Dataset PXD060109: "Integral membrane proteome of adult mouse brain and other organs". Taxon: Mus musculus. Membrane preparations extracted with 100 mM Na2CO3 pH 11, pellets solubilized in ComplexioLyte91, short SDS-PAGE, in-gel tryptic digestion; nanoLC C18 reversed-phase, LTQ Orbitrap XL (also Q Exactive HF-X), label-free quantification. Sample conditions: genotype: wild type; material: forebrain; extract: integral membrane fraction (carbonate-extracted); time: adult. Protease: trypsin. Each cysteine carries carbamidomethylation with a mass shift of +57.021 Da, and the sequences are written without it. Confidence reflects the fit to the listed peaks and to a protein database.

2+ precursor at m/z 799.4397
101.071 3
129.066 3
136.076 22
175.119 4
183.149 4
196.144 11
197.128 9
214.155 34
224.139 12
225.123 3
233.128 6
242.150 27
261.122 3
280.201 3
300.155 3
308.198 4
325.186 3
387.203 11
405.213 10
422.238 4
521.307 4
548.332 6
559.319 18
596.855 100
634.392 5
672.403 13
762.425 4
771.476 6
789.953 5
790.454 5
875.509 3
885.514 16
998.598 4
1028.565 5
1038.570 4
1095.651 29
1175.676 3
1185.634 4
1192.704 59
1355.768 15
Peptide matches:
1) EGILFYITPNFRK, fairly confident
Modified residues: none
Intensity explained: 8%
Bonds covered: 5 of 12
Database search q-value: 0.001
Organism: Mus musculus
Neutral mass: 1596.865 Da
Residues the ladder does not order: E1-I3, T8-K13
Ions assigned: 136.076 is Y immonium, 300.155 is b3, 762.425 is y6, 875.509 is y7, 1038.570 is y8, 1185.634 is y9
Probably mixed in: QIYPPINVLPSLSR [z=2] - 175.119 is y1, 242.150 is b2, 405.213 is b3, 559.319 is y5, 672.403 is y6, 771.476 is y7, 885.514 is y8, 998.598 is y9, 1095.651 is y10, 1192.704 is y11, 1355.768 is y12